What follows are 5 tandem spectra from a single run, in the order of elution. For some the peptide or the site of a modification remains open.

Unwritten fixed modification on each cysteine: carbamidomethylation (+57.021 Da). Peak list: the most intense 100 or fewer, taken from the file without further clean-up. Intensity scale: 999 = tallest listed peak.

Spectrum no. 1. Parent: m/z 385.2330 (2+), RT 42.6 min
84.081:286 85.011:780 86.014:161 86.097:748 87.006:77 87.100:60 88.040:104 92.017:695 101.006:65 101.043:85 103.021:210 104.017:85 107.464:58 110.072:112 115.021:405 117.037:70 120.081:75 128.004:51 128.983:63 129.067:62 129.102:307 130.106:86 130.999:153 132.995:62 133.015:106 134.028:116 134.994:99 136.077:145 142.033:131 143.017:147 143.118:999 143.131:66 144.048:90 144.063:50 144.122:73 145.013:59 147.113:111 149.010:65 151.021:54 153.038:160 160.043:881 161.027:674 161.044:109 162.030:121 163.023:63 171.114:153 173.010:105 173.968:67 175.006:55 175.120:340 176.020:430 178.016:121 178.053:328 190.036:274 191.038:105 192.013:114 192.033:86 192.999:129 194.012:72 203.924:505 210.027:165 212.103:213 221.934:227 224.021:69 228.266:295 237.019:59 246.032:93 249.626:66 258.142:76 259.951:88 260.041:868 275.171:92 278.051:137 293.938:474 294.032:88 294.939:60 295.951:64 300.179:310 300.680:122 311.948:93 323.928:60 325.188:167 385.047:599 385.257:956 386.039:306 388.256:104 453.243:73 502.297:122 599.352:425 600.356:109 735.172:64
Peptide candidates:
* GLPNLQK: likely
Neutral mass: 768.451 Da
Labelled peaks: [(147.113, "y1+"), (275.171, "y2+"), (388.256, "y3+"), (502.297, "y4+"), (599.352, "y5+"), (300.179, "y5++"), (171.114, "b2+"), (129.102, "y1-H2O+"), (258.142, "y2-NH3+"), (143.118, "a2+"), (84.081, "imm(K-NH3)"), (86.097, "imm(L/I)"), (87.100, "imm(L/I) M+1"), (130.106, "y1-H2O+ M+1"), (300.680, "y5++ M+1"), (600.356, "y5+ M+1")]

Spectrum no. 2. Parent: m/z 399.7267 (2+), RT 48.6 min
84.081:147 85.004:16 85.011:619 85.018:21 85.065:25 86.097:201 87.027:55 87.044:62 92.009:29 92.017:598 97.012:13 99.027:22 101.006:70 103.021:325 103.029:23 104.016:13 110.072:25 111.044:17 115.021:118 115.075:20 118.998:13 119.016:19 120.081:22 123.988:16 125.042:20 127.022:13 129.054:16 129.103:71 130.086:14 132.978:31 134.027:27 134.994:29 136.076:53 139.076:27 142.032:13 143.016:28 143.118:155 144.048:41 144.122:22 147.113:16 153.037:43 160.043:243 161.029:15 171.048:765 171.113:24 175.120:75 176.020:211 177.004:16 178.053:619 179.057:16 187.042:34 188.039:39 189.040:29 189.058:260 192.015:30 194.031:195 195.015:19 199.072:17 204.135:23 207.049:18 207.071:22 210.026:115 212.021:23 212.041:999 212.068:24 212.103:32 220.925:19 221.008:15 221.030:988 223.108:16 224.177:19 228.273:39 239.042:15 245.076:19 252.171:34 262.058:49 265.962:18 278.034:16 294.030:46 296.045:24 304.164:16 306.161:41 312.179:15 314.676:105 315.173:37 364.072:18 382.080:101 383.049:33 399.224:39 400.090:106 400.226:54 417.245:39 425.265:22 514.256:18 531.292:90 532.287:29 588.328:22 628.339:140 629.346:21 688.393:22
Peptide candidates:
* GLPNLER: likely
Neutral mass: 797.439 Da
Labelled peaks: [(175.120, "y1+"), (304.164, "y2+"), (417.245, "y3+"), (531.292, "y4+"), (628.339, "y5+"), (314.676, "y5++"), (171.113, "b2+"), (514.256, "y4-NH3+"), (306.161, "y5-NH3++"), (143.118, "a2+"), (86.097, "imm(L/I)"), (144.122, "a2+ M+1"), (629.346, "y5+ M+1")]

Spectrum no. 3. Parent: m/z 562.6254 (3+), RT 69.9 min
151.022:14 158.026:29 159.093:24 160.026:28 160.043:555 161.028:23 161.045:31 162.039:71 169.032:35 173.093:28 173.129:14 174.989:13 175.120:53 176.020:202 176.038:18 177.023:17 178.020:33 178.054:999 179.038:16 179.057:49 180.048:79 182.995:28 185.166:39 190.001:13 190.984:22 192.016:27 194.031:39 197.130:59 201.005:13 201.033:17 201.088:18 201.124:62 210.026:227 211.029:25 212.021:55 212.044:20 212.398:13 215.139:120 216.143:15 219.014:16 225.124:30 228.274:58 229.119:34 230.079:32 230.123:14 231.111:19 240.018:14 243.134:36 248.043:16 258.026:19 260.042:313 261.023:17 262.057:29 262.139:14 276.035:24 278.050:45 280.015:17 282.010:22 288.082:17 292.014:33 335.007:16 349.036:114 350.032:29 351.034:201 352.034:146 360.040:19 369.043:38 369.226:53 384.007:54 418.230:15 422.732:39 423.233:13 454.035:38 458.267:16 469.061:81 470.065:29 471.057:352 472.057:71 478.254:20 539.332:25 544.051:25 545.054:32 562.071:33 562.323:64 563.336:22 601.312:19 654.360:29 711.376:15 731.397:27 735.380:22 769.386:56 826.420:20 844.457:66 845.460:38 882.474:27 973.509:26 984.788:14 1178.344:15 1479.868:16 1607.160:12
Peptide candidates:
* EIEIDIEPTDKVER: possible
Neutral mass: 1684.854 Da
Labelled peaks: [(175.120, "y1+"), (844.457, "y7+"), (422.732, "y7++"), (973.509, "y8+"), (601.312, "y10++"), (243.134, "b2+"), (478.254, "y8-H2O++"), (225.124, "b2-H2O+"), (215.139, "a2+"), (216.143, "a2+ M+1"), (423.233, "y7++ M+1"), (845.460, "y7+ M+1")]
Probably co-isolated: ELLDDGLPPR/2 at m/z 562.80, with y3+ 369.226, y5+ 539.332, y6+ 654.360, y7+ 769.386, y8+ 882.474

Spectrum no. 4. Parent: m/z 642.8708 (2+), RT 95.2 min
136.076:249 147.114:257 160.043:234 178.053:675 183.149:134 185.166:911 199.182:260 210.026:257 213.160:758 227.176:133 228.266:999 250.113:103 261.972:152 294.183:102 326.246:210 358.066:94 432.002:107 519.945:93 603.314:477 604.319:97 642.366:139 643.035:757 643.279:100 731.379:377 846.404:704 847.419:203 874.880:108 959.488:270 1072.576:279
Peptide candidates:
* LVLIDGAPDMLK: probable
Chemical formula: C58H101N13O17S; Intensity explained: 51%; Bond coverage: 6 of 11; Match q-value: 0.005; Neutral mass: 1283.727 Da; Residues whose order the peaks leave open: L1-V2, G6-A7, P8-L11
Labelled peaks: [(147.114, "y1+"), (603.314, "y5+"), (731.379, "y7+"), (846.404, "y8+"), (959.488, "y9+"), (1072.576, "y10+"), (213.160, "b2+"), (326.246, "b3+"), (185.166, "a2+"), (199.182, "LI-CO internal"), (227.176, "LI internal"), (604.319, "y5+ M+1")]

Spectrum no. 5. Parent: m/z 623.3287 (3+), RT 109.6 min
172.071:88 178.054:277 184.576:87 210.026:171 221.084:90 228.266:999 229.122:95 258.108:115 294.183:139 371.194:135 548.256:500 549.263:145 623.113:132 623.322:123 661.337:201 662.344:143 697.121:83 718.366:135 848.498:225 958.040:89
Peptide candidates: no confident match
Neutral mass: 1866.964 Da

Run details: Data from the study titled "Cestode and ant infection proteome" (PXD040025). Origin (species): Temnothorax nylanderi. The proteins underwent trypsin digestion. Mass spectrometer Q Exactive HF, fragmentation HCD.